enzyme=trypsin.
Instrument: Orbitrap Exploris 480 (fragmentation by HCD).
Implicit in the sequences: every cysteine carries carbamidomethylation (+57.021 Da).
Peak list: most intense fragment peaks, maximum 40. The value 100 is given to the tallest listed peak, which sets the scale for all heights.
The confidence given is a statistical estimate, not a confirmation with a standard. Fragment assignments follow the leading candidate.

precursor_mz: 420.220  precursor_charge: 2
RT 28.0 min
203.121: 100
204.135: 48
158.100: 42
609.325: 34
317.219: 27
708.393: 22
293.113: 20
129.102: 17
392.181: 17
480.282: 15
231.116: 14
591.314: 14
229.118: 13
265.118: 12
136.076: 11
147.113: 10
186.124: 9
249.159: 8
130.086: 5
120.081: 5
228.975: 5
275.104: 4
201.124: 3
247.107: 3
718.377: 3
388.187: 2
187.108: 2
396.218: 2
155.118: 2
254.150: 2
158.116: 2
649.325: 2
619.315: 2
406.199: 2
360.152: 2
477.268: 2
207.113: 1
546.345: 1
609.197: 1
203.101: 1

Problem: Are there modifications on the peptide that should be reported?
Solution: No, none to report.

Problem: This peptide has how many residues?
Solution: It contains 7 residues.

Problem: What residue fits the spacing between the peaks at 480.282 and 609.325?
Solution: Observed 129.043, residue mass 129.043, matched to glutamate (E).

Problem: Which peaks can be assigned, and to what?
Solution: 147.113 -> y1 +K; 204.135 -> y2 +G; 317.219 -> y3 +I; 480.282 -> y4 +Y; 609.325 -> y5 +E; 708.393 -> y6 +V; 231.116 -> b2 +MV; 129.102 -> y1-H2O; 130.086 -> y1-NH3; 186.124 -> y2-H2O; 187.108 -> y2-NH3; 591.314 -> y5-H2O; 203.121 -> a2; 201.124 -> internal VE-CO; 229.118 -> internal VE; 265.118 -> internal EY-CO; 275.104 -> internal EY-H2O; 293.113 -> internal EY; 388.187 -> internal EYI-H2O; 392.181 -> internal VEY; 406.199 -> internal EYI; 136.076 -> imm(Y)

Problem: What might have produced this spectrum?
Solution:
* MVEYIGK [high]

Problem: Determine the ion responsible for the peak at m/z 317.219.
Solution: Peak m/z 317.219 -> y3: the last 3 residues (IGK), charge 1+.

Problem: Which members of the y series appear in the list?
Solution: y1, y2, y3, y4, y5 and y6.